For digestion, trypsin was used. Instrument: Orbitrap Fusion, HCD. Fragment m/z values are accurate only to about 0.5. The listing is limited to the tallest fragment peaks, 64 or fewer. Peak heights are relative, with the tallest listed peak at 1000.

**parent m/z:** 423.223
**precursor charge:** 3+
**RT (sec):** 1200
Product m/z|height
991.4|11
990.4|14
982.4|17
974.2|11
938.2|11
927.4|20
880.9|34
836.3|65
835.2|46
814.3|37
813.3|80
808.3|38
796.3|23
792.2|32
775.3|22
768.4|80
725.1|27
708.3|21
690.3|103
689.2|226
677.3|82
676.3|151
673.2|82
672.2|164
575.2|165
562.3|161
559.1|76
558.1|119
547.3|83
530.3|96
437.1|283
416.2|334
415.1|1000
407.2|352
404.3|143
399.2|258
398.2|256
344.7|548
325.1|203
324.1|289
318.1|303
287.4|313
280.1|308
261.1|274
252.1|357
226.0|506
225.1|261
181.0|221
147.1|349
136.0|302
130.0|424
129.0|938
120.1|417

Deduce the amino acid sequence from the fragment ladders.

Precursor neutral mass is 1266.647 Da (m/z 423.223, charge state 3+).

Take water plus a proton (19.018) as the start and read the y series from the C-terminus:
y1 147.1: +128.1 = K/Q
y2 261.1: +114.0 = N
y3 318.1: +57.0 = G
y4 415.1: +97.0 = P
y5 562.3: +147.2 = F
y6 676.3: +114.0 = N
y7 813.3: +137.0 = H
Step from the final y ion to the whole peptide (MH+): 454.4 = a gap of unknown composition

So far the sequence reads (454.4 Da)HNFPGN(K/Q), with masses in place of the unread parts.

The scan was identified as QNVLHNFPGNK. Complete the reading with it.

QNVL weighs 454.254, for the gap of 454.4.
Its calculated mass is 1266.647 Da, and the precursor gives 1266.647.

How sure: 99%
Annotated peaks: 120.1 [immonium F] | 129.0 [y1-H2O] | 147.1 [y1] | 225.1 [b2-H2O] | 226.0 [b2-NH3] | 261.1 [y2] | 318.1 [y3] | 324.1 [b3-H2O] | 344.7 [b6-H2O++] | 407.2 [y7++] | 415.1 [y4] | 416.2 [y4 M+1] | 437.1 [b4-H2O] | 562.3 [y5] | 676.3 [y6] | 677.3 [y6 M+1] | 689.2 [b6-NH3] | 690.3 [b6-NH3 M+1] | 796.3 [y7-NH3] | 813.3 [y7] | 814.3 [y7 M+1] | 835.2 [b7-H2O] | 836.3 [b7-NH3]